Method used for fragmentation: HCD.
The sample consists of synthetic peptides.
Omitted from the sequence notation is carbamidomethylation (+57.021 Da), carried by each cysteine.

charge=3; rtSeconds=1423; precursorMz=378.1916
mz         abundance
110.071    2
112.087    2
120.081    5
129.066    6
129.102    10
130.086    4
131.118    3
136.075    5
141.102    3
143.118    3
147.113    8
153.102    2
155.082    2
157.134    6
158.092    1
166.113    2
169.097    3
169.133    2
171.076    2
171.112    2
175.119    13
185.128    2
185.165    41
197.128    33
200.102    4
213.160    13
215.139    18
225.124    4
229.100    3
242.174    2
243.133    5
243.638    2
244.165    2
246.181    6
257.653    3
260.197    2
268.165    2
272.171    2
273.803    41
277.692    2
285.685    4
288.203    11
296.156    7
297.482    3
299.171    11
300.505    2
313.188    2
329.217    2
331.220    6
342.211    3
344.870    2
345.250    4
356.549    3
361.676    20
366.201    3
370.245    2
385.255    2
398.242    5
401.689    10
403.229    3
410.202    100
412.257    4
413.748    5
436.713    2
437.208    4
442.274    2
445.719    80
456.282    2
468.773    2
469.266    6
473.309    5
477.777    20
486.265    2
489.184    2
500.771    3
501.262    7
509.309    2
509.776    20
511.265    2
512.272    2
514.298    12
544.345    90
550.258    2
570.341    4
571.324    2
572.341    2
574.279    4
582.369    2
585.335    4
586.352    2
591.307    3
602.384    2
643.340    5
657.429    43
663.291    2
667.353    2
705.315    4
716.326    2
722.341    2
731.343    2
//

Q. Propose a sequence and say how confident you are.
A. EIAPMMERR
Assignment confidence: 0.99

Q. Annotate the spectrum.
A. imm. R-17 (112.087), y1-17 (158.092), y2(2+) (166.113), y1 (175.119), a2 (215.139), b2-18 (225.124), b2 (243.133), y6(3+) (273.803), y4(2+) (296.156), y7(3+) (297.482), y2 (331.220), y5(2+) (361.676), y6-17(2+) (401.689), y6(2+) (410.202), y7-18(2+) (436.713), y7-17(2+) (437.208), y7(2+) (445.719), internal-PMME (489.184), y4-17 (574.279), y4 (591.307), y5-17 (705.315), y5 (722.341)